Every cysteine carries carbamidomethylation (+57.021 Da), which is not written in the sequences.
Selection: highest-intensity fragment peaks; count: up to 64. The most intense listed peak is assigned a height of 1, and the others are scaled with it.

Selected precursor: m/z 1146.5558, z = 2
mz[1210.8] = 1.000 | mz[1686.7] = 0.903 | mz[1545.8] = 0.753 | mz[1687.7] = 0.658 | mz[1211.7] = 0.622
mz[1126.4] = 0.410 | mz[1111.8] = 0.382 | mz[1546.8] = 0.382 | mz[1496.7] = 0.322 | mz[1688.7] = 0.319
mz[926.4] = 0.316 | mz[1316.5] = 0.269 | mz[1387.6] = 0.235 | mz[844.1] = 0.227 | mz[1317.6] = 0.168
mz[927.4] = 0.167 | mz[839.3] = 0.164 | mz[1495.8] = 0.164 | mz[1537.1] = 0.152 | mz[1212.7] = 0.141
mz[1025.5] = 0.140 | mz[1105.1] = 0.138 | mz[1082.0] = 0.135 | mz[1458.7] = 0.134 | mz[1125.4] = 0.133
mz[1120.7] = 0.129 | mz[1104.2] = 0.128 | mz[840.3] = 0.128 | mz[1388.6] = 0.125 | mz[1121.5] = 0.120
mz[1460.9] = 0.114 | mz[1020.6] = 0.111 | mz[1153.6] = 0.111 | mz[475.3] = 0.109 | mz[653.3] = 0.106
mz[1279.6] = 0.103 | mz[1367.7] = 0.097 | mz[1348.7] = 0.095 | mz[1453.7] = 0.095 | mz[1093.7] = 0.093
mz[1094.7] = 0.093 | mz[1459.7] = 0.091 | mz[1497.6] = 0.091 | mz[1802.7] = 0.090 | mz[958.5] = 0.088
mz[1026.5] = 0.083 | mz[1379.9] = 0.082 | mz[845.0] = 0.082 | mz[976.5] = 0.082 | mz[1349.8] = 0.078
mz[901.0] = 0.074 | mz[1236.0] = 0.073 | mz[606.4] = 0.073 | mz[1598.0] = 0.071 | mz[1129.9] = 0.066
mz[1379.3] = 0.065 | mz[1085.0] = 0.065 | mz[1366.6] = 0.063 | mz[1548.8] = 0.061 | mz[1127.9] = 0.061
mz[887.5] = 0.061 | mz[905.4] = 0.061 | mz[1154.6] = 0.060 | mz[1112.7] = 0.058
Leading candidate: ELSYLPMAAYQVSGEYAMIR
Estimated confidence: near certain, 99%
Mods: none
Molecular formula: C103H158N24O31S2
Calculated monoisotopic mass: 2291.0966 Da
Error: +0.2 ppm
Backbone bonds with an ion: 10 of 19
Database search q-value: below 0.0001
Residues whose order the peaks leave open: L2-L5, P6-M7, Q11-V12, G14-E15, A17-R20
Annotated peaks:
475.3	b4-H2O
606.4	b5
653.3	y5
839.3	y7
844.1	y15^2
887.5	b8-H2O
905.4	b8
926.4	y8
927.4	y8 13C
958.5	b9-H2O
976.5	b9
1025.5	y9 or y18^2
1082.0	y19^2
1153.6	y10
1154.6	y10 13C
1316.5	y11
1317.6	y11 13C
1348.7	b12-H2O
1349.8	b12-H2O 13C
1366.6	b12
1387.6	y12
1388.6	y12 13C
1453.7	b13
1458.7	y13
1459.7	y13 13C
1686.7	y15
1687.7	y15 13C
1802.7	b16

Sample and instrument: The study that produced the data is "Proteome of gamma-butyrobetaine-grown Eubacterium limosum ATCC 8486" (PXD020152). The biological material was derived from Eubacterium limosum. Cells lysed (RIPA, urea/thiourea), TCA precipitated, reduced, alkylated, trypsin digested; online 2D LC (high-pH C18 in 8 fractions, then low-pH C18) on Orbitrap Fusion, data-dependent MS/MS. The sample: strain: ATCC 8486; genome: CP019962.1; material: cells; treatment: gamma-butyrobetaine as growth substrate; dose: 50 mM; medium: defined anaerobic low salt medium. For digestion, trypsin was used. Data acquired on Orbitrap Fusion. Low-resolution MS/MS; allow 0.5 m/z on fragment masses.